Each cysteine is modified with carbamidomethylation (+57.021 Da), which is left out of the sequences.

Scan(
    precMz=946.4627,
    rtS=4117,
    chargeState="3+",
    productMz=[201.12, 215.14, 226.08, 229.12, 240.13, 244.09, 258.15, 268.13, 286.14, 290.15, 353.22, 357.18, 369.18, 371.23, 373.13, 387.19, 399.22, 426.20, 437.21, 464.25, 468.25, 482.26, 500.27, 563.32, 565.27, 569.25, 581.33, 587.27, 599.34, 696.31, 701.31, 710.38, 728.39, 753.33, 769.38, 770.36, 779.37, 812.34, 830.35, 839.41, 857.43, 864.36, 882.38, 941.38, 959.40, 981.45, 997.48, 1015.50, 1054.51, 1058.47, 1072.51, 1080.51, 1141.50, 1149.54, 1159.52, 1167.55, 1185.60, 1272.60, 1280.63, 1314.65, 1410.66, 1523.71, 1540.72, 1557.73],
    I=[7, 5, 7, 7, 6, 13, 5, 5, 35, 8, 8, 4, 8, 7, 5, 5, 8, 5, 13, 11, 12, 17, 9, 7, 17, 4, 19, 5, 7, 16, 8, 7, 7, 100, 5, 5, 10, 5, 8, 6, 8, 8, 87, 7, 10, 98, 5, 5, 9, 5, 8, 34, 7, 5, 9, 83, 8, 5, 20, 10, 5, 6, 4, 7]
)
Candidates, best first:
#1 EGVITVEEGTGLENELSVVEGMQFDR (prob. 0.99)
Mods: none; Intensity explained: 82%; Backbone bonds with an ion: 20 of 25; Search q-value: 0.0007; Precursor neutral mass: 2836.366 Da
Labelled peaks: [(290.15, "y_2"), (437.21, "y_3"), (565.27, "y_4"), (696.31, "y_5"), (753.33, "y_6"), (882.38, "y_7"), (981.45, "y_8"), (1080.51, "y_9"), (1167.55, "y_10"), (1280.63, "y_11"), (1523.71, "y_13"), (286.14, "b_3"), (399.22, "b_4"), (500.27, "b_5"), (599.34, "b_6"), (728.39, "b_7"), (857.43, "b_8"), (1015.50, "b_10"), (1072.51, "b_11"), (1185.60, "b_12"), (1314.65, "b_13"), (1557.73, "b_15"), (864.36, "y_7-H2O"), (1149.54, "y_10-H2O"), (268.13, "b_3-H2O"), (482.26, "b_5-H2O"), (581.33, "b_6-H2O"), (839.41, "b_8-H2O"), (997.48, "b_10-H2O"), (1054.51, "b_11-H2O"), (1410.66, "b_14-H2O"), (258.15, "a_3"), (371.23, "a_4"), (201.12, "int(TV)"), (215.14, "int(IT)"), (226.08, "int(EN-H2O)"), (229.12, "int(VE)"), (244.09, "int(EN)"), (357.18, "int(LEN)"), (373.13, "int(ENE)")]

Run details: Proteolysis was carried out with trypsin. The mass spectrometer was Q Exactive.